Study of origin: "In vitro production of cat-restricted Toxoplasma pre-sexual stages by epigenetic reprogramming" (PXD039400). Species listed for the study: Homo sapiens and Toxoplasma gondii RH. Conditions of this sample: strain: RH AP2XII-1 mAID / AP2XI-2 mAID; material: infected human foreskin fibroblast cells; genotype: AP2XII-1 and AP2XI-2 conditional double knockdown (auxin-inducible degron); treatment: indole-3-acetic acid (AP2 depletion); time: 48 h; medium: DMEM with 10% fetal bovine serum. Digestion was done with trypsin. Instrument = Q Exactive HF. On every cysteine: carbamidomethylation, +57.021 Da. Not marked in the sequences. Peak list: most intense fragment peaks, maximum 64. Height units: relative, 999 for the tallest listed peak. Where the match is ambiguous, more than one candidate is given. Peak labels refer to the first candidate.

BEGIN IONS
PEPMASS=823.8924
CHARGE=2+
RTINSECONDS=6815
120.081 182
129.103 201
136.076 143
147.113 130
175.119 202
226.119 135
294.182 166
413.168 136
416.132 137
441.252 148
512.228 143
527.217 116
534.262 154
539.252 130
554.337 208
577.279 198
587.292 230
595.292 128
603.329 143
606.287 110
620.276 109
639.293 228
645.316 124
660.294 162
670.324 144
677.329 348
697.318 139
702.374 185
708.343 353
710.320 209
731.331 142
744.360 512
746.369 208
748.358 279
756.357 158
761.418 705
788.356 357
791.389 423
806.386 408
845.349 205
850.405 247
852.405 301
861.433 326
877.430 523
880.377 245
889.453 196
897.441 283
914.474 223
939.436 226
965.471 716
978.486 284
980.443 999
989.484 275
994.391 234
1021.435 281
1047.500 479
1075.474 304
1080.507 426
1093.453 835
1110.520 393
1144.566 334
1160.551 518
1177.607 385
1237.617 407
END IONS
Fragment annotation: 120.08 is imm(F); 129.10 is y1-H2O; 147.11 is y1; 294.18 is y2; 441.25 is y3; 554.34 is y4; 914.47 is y7; 994.39 is b9; 1093.45 is b10
Best candidate: GSEDDKTCTVLFFK
Confidence: good, 90%
PTMs: only the fixed ones
Error: +2.7 ppm
Backbone bonds with an ion: 6 of 13
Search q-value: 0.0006
From protein: Protein phosphatase 2C domain-containing protein (BN1205_039880, B6KP57)
Position in protein: 503-516
Organism: Toxoplasma gondii
Neutral mass: 1645.770 Da